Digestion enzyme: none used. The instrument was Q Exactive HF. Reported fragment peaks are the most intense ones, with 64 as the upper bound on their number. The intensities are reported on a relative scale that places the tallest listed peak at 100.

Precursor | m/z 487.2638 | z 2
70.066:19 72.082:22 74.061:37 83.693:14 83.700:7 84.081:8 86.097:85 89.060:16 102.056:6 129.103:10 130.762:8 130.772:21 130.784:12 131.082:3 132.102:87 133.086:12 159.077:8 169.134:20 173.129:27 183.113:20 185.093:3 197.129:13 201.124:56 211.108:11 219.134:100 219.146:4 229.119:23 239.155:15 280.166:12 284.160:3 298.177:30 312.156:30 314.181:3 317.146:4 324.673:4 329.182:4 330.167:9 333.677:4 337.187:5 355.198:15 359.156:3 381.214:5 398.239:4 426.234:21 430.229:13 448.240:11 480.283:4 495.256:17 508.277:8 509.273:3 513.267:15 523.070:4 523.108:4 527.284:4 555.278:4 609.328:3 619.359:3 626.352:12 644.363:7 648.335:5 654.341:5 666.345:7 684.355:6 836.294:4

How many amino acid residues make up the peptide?
Peptide length = 9 residues.

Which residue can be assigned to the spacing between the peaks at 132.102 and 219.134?
The separation is 87.032, consistent with serine (S) at residue mass 87.032.

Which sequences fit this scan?
TQVPSLESL - 0.85; TVQPSLESL - 0.10

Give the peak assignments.
immonium P (70.066), immonium V (72.082), a1 (74.061), immonium L/I (86.097), immonium E (102.056), y1 (132.102), int. VP-CO (169.134), int. PS (185.093), int. VP (197.129), y2-H2O (201.124), y2 (219.134), int. PSL-H2O (280.166), int. VPS (284.160), int. PSL (298.177), b3-NH3 (312.156), b3 (329.182), y3-H2O (330.167), a4 (398.239), b4 (426.234), b5-H2O (495.256), b5 (513.267), b6-NH3 (609.328), b6 (626.352)

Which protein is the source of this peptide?
Chromodomain-helicase-DNA-binding protein 8 (CHD8, Q9HCK8), residues 2014 to 2022.